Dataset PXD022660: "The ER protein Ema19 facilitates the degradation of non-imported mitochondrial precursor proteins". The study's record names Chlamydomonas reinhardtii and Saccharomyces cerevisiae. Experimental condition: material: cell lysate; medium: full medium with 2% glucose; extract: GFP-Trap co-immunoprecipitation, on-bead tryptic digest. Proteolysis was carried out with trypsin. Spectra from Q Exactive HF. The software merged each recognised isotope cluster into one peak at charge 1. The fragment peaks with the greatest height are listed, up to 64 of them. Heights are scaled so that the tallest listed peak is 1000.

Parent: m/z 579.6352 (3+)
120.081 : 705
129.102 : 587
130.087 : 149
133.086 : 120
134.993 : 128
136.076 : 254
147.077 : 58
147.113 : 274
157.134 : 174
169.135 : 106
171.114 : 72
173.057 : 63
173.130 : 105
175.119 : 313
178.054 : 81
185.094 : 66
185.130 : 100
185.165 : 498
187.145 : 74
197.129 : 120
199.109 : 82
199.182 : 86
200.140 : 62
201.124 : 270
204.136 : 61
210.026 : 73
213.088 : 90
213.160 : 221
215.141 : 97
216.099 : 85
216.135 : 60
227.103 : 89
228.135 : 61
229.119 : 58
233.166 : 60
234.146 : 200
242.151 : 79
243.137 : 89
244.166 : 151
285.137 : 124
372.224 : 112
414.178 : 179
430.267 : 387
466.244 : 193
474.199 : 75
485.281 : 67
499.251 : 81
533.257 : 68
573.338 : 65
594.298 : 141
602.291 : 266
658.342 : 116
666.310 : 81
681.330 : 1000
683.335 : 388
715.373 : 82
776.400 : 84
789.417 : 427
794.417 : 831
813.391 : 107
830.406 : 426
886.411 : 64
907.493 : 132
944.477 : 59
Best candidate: DIKPDNFLISQYQR
Chance of being right: 99%
Modifications: none | Molecular formula: C78H121N21O24 | Monoisotopic mass: 1735.8893 Da | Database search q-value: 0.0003 | Protein's organism: Saccharomyces cerevisiae | Precursor neutral mass: 1735.884 Da
Peak labels:
y1 175.119
y3 466.244
y4 594.298
y5 681.330
y6 794.417
y7 907.493
b2 229.119
b6 683.335
b7 830.406
y6-H2O 776.400
b6-NH3 666.310
b7-NH3 813.391
a2 201.124
int(PD-CO) 185.094
int(PD) 213.088
int(SQ) 216.099
int(PDNF) 474.199
Imm-F 120.081
Imm-Y 136.076